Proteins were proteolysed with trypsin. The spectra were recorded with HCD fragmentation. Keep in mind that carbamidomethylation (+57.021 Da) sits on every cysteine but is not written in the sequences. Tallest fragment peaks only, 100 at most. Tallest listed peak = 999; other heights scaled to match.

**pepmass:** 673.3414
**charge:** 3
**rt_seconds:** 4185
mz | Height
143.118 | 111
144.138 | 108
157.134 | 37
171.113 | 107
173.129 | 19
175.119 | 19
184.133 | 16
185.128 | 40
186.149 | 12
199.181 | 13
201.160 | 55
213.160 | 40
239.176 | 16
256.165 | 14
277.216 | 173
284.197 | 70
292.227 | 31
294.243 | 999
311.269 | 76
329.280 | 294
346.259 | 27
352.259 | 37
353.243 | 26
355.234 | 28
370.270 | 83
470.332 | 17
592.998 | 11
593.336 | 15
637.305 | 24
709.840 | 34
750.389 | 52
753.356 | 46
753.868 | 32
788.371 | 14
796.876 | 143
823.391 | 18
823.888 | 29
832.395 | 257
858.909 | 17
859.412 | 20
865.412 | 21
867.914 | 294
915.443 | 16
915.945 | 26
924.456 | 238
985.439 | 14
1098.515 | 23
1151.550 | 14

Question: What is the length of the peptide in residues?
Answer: The peptide is 18 residues long.

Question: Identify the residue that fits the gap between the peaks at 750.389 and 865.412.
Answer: Observed difference: 115.023. Matching residue: aspartate (D). Residue mass: 115.027.

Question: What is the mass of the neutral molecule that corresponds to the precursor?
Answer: Result 2017.002 Da; calc: (m/z − 1.00728) × 3.

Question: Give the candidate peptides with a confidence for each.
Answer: AVLAASSSYFRDLFNNSR
ID confidence: 0.99

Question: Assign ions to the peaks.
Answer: a2 (143.118) | int. LA-CO (157.134) | b2 (171.113) | y1 (175.119) | int. LA (185.128) | int. VL (213.160) | int. LAA (256.165) | b3 (284.197) | b4 (355.234) | y5 (637.305) | y11++ (709.840) | y6 (750.389) | y12++ (753.356) | y13++ (796.876) | y14-H2O++ (823.391) | y14-NH3++ (823.888) | y14++ (832.395) | y15-H2O++ (858.909) | y15-H2O++ M+1 (859.412) | y7 (865.412) | y15++ (867.914) | y16-H2O++ (915.443) | y16-NH3++ (915.945) | y16++ (924.456) | y9-NH3 (1151.550)

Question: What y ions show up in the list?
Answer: y1, y5, y6, y7, y11, y12, y13, y14, y15 and y16.